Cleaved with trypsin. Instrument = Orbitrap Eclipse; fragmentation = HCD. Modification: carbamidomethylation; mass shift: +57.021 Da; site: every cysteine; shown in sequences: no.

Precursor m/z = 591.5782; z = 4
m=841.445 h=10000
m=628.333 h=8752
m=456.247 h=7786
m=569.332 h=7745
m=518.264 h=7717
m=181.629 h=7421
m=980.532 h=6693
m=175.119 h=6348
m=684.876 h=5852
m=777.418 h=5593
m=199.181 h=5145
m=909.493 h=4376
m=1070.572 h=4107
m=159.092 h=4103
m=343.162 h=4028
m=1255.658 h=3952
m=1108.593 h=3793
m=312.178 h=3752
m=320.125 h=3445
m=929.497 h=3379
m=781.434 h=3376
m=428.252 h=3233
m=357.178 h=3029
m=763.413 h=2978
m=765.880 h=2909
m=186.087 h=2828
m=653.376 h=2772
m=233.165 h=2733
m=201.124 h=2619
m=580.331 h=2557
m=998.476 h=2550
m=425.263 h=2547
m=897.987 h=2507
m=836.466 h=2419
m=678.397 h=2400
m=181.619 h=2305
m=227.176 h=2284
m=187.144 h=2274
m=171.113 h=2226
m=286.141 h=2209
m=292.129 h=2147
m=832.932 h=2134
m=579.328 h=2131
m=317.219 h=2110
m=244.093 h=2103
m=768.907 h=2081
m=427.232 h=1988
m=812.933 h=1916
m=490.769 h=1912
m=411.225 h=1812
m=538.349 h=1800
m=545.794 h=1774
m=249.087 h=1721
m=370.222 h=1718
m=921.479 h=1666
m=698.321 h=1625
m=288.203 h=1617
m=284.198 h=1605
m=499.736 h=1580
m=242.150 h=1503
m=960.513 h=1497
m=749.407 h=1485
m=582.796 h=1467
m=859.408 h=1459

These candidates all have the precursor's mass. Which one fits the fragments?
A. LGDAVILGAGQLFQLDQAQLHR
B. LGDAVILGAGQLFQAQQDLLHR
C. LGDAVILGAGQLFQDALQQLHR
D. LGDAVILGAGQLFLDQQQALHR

Selected: B, LGDAVILGAGQLFQAQQDLLHR.

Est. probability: 0.99
Fragment ions: y1 +R = 175.119, y2 +H = 312.178, y3 +L = 425.263, y4 +L = 538.349, y5 +D = 653.376, y6 +Q = 781.434, y7 +Q = 909.493, y8 +A = 980.532, y8^2+ = 490.769, y9 +Q = 1108.593, y10 +F = 1255.658, y10^2+ = 628.333, y11^2+ +L = 684.876, y13^2+ +GQ = 777.418, y14^2+ +A = 812.933, y15^2+ +G = 841.445, y16^2+ +L = 897.987, b2 +LG = 171.113, b3 +D = 286.141, b4 +A = 357.178, b5 +V = 456.247, b6 +I = 569.332, y9-18^2+ = 545.794, y13-17^2+ = 768.907, y15-17^2+ = 832.932, a5 = 428.252, GQ internal = 186.087, IL-28 internal = 199.181, IL internal = 227.176, QL internal = 242.150, QD internal = 244.093, AVI internal = 284.198, GDAV internal = 343.162